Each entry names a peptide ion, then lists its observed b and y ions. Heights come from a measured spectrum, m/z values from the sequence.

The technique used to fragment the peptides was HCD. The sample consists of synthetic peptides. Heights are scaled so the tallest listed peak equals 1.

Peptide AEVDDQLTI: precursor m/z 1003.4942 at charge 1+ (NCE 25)
201.087; 0.17 b2
233.150; 0.03 y2
300.155; 0.12 b3
346.234; 0.03 y3
415.182; 0.13 b4
474.292; 0.09 y4
530.209; 0.22 b5
589.319; 0.03 y5
658.268; 0.70 b6
704.346; 0.03 y6
771.352; 1.00 b7
803.415; 0.06 y7
872.400; 0.42 b8

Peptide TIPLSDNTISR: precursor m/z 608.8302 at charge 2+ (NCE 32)
175.119; 0.02 y1
215.139; 0.07 b2
262.151; 0.03 y2
312.192; 0.01 b3
375.235; 0.02 y3
396.696; 0.01 y7^2
425.276; 0.01 b4
453.238; 0.01 y8^2
476.283; 0.02 y4
501.764; 1.00 y9^2
558.306; 0.01 y10^2
590.326; 0.09 y5
705.353; 0.06 y6
741.378; 0.01 b7
792.385; 0.59 y7
905.469; 0.19 y8
1002.521; 0.45 y9

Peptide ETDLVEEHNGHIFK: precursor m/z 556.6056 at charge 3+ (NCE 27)
147.113; 0.09 y1
231.098; 0.04 b2
294.181; 0.10 y2
346.124; 0.02 b3
407.265; 0.02 y3
426.727; 0.08 y7^2
459.209; 0.01 b4
491.249; 0.10 y8^2
555.770; 0.64 y9^2
601.346; 0.04 y5
605.304; 1.00 y10^2
661.846; 0.21 y11^2
715.389; 0.05 y6
719.360; 0.40 y12^2
761.352; 0.03 b13^2
769.884; 0.06 y13^2
852.448; 0.05 y7
981.490; 0.03 y8
1110.533; 0.02 y9
1209.601; 0.01 y10

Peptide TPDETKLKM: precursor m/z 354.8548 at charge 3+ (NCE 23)
150.058; 0.03 y1
196.122; 0.01 y3^2
199.108; 0.01 b2
260.170; 0.01 y4^2
278.153; 0.02 y2
310.694; 0.08 y5^2
314.135; 0.01 b3
375.215; 0.01 y6^2
391.237; 0.03 y3
432.728; 0.11 y7^2
443.177; 0.03 b4
457.253; 0.02 b8^2
481.255; 1.00 y8^2
519.332; 0.01 y4
544.225; 0.01 b5
620.380; 0.02 y5
672.320; 0.01 b6
749.423; 0.03 y6
785.404; 0.01 b7
864.450; 0.04 y7

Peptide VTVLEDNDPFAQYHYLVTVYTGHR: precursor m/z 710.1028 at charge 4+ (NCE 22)
201.123; 0.34 b2
300.192; 0.10 b3
413.276; 0.06 b4
470.247; 0.09 y4
633.310; 0.21 y5
651.332; 0.29 y16^3
689.674; 0.10 y17^3
727.689; 0.07 y18^3
766.031; 0.25 y19^3
809.045; 0.82 y20^3
846.740; 1.00 y21^3
854.434; 0.08 y14^2
879.763; 0.54 y22^3
913.445; 0.07 y23^3
976.494; 0.11 y16^2
1148.543; 0.09 y19^2

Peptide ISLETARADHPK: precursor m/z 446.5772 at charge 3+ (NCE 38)
147.113; 0.31 y1
191.116; 0.01 y3^2
201.123; 0.25 b2
244.166; 1.00 y2
381.224; 0.08 y3
397.717; 0.01 y7^2
448.241; 0.05 y8^2
496.251; 0.02 y4
512.762; 0.06 y9^2
567.289; 0.03 y5
569.304; 0.10 y10^2
612.820; 0.21 y11^2
723.390; 0.01 y6
794.427; 0.03 y7
895.474; 0.06 y8
957.500; 0.01 b9
1024.517; 0.04 y9

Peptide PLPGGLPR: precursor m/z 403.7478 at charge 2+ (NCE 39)
175.119; 0.18 y1
211.144; 0.13 b2
272.172; 0.17 y2
298.679; 0.25 y6^2
385.256; 0.01 y3
422.240; 0.02 b5
442.277; 0.13 y4
499.299; 0.76 y5
596.352; 1.00 y6
709.436; 0.02 y7

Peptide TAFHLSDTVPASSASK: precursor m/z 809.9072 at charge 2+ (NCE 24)
147.113; 0.04 y1
173.092; 0.02 b2
234.145; 0.11 y2
305.182; 0.05 y3
320.160; 0.03 b3
392.214; 0.07 y4
457.219; 0.50 b4
479.246; 0.06 y5
550.283; 0.01 y6
570.303; 0.63 b5
647.336; 0.86 y7
650.331; 0.98 y13^2
657.336; 0.12 b6
693.338; 0.01 b14^2
723.865; 0.62 y14^2
736.854; 0.02 b15^2
746.404; 0.08 y8
759.383; 0.07 y15^2
772.362; 0.17 b7
847.452; 0.22 y9
873.410; 0.09 b8
962.479; 0.18 y10
972.479; 0.39 b9
1049.511; 1.00 y11
1140.568; 0.04 b11
1162.595; 0.56 y12
1227.600; 0.03 b12
1299.654; 0.08 y13
1314.632; 0.02 b13
1385.670; 0.06 b14
1446.722; 0.02 y14
1472.702; 0.03 b15